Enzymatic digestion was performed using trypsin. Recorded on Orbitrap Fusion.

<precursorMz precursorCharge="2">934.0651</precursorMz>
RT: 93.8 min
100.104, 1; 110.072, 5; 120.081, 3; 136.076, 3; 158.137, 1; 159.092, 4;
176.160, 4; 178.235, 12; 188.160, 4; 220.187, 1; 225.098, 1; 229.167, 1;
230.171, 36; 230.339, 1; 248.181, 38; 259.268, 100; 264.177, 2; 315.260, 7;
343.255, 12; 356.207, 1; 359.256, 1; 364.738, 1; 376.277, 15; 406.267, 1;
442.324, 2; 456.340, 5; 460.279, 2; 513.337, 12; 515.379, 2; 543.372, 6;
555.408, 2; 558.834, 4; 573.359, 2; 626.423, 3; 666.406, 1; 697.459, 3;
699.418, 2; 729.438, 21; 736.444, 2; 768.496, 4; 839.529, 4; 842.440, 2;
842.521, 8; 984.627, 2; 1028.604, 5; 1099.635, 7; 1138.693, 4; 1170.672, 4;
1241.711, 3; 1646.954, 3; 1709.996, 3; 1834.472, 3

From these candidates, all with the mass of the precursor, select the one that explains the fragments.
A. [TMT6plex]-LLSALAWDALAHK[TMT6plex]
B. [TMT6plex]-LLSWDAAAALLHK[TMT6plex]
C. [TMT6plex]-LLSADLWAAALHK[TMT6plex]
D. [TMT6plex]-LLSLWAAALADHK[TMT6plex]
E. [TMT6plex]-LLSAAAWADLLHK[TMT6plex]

It is C, [TMT6plex]-LLSADLWAAALHK[TMT6plex].

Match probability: 0.99
Peak assignments:
376.277 → y1
513.337 → y2
626.423 → y3
697.459 → y4
768.496 → y5
839.529 → y6
1138.693 → y8
343.255 → b1
456.340 → b2
543.372 → b3
729.438 → b5
842.521 → b6
1028.604 → b7
1099.635 → b8
1170.672 → b9
1241.711 → b10
315.260 → a1
515.379 → a3
110.072 → imm. H
159.092 → imm. W
230.171 → cleaved tag